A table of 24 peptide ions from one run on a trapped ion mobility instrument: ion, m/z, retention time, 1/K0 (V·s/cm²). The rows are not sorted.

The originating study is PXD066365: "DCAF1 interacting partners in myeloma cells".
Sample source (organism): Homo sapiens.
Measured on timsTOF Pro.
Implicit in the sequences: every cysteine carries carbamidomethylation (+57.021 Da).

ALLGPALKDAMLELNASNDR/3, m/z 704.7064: 96.8 min, 1/K0 0.959
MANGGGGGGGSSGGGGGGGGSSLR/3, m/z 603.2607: 88.7 min, 1/K0 0.801
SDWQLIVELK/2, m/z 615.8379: 95.6 min, 1/K0 0.920
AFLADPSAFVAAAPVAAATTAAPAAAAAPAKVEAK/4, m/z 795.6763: 99.2 min, 1/K0 1.123
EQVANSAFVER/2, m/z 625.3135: 46.0 min, 1/K0 0.904
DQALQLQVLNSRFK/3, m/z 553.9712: 86.5 min, 1/K0 0.822
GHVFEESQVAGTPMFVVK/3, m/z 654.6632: 80.6 min, 1/K0 0.899
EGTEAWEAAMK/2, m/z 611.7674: 59.9 min, 1/K0 0.870
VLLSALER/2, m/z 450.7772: 63.9 min, 1/K0 0.789
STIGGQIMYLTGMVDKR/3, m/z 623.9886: 95.4 min, 1/K0 0.888
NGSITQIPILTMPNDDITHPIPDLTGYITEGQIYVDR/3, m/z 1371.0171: 112.0 min, 1/K0 1.192
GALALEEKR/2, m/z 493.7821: 33.0 min, 1/K0 0.839
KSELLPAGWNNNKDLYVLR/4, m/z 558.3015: 83.8 min, 1/K0 0.838
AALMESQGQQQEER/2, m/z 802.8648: 37.3 min, 1/K0 1.002
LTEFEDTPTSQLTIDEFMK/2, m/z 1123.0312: 100.6 min, 1/K0 1.215
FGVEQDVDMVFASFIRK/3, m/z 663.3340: 109.6 min, 1/K0 0.913
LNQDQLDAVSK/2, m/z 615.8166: 46.5 min, 1/K0 0.899
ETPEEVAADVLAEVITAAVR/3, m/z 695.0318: 119.2 min, 1/K0 0.981
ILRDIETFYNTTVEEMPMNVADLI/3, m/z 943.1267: 116.3 min, 1/K0 1.032
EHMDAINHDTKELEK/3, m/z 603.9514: 37.5 min, 1/K0 0.837
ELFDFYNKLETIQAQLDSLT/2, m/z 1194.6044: 116.9 min, 1/K0 1.288
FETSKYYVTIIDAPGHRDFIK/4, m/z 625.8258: 81.3 min, 1/K0 0.873
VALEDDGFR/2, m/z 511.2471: 55.5 min, 1/K0 0.830
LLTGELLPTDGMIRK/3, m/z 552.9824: 83.3 min, 1/K0 0.852